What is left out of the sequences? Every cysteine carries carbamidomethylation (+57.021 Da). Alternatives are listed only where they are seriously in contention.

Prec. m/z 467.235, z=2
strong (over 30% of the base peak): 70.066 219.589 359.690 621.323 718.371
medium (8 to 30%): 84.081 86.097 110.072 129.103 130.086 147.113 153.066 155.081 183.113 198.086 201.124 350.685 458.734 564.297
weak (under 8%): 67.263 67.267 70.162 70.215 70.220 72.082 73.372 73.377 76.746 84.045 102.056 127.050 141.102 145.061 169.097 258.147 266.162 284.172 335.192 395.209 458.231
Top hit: GSAPGSAASTK (very high)
Calculated mass: 932.4563 Da
Backbone bonds with an ion: 6 of 10
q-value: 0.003
Taxon: Drosophila melanogaster
Assignments:
* 147.113 = y1
* 335.192 = y3
* 564.297 = y6
* 621.323 = y7
* 718.371 = y8
* 359.690 = y8²⁺
* 395.209 = y9²⁺
* 145.061 = b2
* 129.103 = y1-H2O
* 130.086 = y1-NH3
* 350.685 = y8-H2O²⁺
* 127.050 = b2-H2O
* 198.086 = b3-H2O
* 458.231 = p-H2O²⁺
* 141.102 = internal AP-CO
* 155.081 = internal PG
* 169.097 = internal AP
* 70.066 = imm(P)
* 84.081 = imm(K-NH3)

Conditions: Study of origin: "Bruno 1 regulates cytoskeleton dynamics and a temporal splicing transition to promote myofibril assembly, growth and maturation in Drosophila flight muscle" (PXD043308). Sample species: Drosophila melanogaster. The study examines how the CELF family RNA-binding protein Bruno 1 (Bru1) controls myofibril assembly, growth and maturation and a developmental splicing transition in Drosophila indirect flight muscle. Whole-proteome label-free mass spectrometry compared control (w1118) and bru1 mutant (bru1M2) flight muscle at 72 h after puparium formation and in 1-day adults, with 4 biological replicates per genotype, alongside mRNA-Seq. Conditions of this sample: material: flight muscle. Proteins were subjected to digestion with trypsin. MS2 spectra: HCD, acquired on Q Exactive HF.